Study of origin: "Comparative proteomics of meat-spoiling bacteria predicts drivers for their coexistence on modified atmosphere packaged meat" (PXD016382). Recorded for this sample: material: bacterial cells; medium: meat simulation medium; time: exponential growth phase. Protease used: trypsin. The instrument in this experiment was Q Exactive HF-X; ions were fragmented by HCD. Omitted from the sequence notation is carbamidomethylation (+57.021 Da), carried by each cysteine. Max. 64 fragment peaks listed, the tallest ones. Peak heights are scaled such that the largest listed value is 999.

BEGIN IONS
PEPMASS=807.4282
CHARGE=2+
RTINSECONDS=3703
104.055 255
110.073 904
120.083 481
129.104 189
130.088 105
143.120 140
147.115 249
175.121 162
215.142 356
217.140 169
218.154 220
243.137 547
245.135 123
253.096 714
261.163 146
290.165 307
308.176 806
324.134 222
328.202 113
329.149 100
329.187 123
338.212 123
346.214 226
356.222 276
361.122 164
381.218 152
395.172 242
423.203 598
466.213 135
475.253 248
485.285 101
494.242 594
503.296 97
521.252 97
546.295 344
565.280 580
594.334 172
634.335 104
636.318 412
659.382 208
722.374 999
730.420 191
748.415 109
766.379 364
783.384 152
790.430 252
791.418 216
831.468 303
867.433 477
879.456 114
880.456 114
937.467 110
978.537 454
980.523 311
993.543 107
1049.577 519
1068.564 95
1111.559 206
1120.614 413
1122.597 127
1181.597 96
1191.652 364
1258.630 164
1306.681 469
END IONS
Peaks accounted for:
722.374	y14 2+
110.073	immonium H
308.176	b3
253.096	HD internal
423.203	b4
494.242	b5
565.280	b6
1049.577	y10
120.083	immonium F
1306.681	y13
978.537	y9
1120.614	y11
636.318	b7
1191.652	y12
546.295	y5
290.165	b3-H2O
831.468	y8
147.115	y1
475.253	y4
395.172	HDAA internal
346.214	y3
324.134	HDA internal
218.154	y2
659.382	y6
730.420	y7
129.104	y1-H2O
783.384	b8
143.120	a2
329.187	y3-NH3
328.202	y3-H2O
937.467	b10-H2O
130.088	y1-NH3
329.149	AEQ internal
1068.564	b11
Sequence: AVHDAAAFTALAEQAK
Certainty: firm, 99%
Molecular formula: C71H112N20O23 | Theoretical neutral mass: 1612.8209 Da | Mass error: +13.0 ppm | Explained intensity: 68% | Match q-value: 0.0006 | Observed mass: 1612.842 Da | Specificity: one end was not made by the enzyme | Residues whose order the peaks leave open: A1-V2